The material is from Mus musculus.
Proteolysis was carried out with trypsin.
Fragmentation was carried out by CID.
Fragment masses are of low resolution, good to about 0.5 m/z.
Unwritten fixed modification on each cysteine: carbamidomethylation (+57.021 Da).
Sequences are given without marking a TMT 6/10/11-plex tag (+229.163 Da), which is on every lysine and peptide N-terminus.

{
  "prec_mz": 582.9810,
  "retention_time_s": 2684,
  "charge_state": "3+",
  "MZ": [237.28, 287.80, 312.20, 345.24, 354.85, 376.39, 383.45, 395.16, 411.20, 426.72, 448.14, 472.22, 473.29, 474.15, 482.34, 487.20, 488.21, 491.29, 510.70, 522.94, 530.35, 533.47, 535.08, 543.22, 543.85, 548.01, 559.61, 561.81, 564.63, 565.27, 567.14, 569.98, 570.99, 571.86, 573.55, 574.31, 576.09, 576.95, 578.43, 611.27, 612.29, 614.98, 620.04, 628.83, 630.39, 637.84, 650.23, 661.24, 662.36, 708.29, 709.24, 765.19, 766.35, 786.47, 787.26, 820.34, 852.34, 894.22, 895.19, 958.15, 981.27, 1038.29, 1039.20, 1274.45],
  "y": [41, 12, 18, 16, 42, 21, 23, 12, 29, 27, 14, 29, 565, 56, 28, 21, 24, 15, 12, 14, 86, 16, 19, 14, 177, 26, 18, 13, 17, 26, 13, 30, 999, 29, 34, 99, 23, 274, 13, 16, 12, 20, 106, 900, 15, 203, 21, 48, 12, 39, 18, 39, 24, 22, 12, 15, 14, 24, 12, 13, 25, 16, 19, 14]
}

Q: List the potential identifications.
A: EELNENQSTPK
Estimated probability: 99%

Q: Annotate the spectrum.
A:
| m/z | ion |
|---|---|
| 237.28 | y2++ |
| 376.39 | y1 |
| 473.29 | y2 |
| 474.15 | y2 M+1 |
| 488.21 | b2 |
| 543.85 | b7++ |
| 574.31 | y3 |
| 576.95 | p-H2O+++ |
| 628.83 | b9-H2O++ |
| 637.84 | b9++ |
| 661.24 | y4 |
| 662.36 | y4 M+1 |

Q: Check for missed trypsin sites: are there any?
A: No.